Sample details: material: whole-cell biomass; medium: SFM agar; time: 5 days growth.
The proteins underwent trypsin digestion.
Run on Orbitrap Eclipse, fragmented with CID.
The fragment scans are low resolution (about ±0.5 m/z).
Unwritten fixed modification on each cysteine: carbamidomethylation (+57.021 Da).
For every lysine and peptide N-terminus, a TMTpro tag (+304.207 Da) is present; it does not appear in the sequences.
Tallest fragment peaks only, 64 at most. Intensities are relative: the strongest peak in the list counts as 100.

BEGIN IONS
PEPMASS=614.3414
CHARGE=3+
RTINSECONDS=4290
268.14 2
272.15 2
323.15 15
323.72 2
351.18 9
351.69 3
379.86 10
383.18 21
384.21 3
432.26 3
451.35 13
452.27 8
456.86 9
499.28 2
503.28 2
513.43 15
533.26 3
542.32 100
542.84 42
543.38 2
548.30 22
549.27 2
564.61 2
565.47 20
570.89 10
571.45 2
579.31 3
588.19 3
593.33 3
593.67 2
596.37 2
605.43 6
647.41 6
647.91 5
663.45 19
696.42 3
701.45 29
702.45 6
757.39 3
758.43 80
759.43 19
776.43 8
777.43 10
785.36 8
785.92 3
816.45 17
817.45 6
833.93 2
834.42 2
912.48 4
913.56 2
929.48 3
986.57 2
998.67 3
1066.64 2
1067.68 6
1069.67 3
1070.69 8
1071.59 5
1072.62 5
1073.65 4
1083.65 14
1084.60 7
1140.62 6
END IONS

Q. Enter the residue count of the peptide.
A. The peptide has 16 residues.

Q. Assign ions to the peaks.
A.
| m/z | ion |
|---|---|
| 351.18 | y7²⁺ |
| 379.86 | b5²⁺ |
| 432.26 | y4 |
| 503.28 | y5 |
| 513.43 | b8²⁺ |
| 542.32 | y11²⁺ |
| 548.30 | b3 |
| 549.27 | b3 M+1 |
| 570.89 | b9²⁺ |
| 647.41 | y13²⁺ |
| 696.42 | b12-H2O²⁺ |
| 701.45 | y7 |
| 758.43 | b5 |
| 759.43 | b5 M+1 |
| 816.45 | y8 |
| 817.45 | y8 M+1 |
| 912.48 | b7 |
| 913.56 | b7 M+1 |
| 929.48 | y9 |
| 986.57 | y10 |
| 1083.65 | y11 |
| 1084.60 | y11 M+1 |
| 1140.62 | b9 |

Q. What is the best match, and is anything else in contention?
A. DGAPLPGLDPTASAVR (near certain, 99%)

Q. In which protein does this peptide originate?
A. Phosphodiester glycosidase domain-containing protein (KY5_0768, A0A291Q2S0), residues 319 to 334.

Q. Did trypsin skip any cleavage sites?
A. None.

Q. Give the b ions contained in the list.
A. b3, b5, b7, b8 and b9.